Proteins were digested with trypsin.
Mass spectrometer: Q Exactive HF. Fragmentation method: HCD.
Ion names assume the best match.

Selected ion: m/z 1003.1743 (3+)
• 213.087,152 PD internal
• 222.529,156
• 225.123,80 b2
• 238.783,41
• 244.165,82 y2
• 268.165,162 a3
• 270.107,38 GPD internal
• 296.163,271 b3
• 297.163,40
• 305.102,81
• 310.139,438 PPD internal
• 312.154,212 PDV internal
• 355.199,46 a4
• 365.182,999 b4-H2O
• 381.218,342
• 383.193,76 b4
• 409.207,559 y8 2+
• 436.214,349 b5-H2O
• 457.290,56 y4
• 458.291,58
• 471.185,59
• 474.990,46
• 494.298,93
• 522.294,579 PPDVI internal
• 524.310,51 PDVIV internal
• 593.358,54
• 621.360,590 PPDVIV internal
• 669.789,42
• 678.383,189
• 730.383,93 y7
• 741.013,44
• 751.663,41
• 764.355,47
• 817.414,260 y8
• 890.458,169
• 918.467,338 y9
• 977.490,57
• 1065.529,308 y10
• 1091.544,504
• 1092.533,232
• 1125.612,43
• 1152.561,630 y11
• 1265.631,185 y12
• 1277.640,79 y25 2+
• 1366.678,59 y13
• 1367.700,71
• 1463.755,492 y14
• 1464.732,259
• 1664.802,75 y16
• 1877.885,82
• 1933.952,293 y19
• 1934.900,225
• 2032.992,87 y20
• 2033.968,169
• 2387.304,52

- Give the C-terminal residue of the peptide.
  K, that is, lysine.

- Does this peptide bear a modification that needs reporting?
  Yes. Modification list: cyclisation to pyroglutamate on the N-terminus.

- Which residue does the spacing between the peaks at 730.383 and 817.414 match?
  Peak-to-peak difference 87.031; matches serine (S), residue mass 87.032.

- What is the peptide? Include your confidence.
  1. [Gln->pyro-Glu]-QLASAPPDVIVGPDSNPTLSFTSGSEGRPK [99%]

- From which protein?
  Alpha-aminoadipate reductase (SMACR_01210, A0A8S8ZNX2), residues 184 to 213.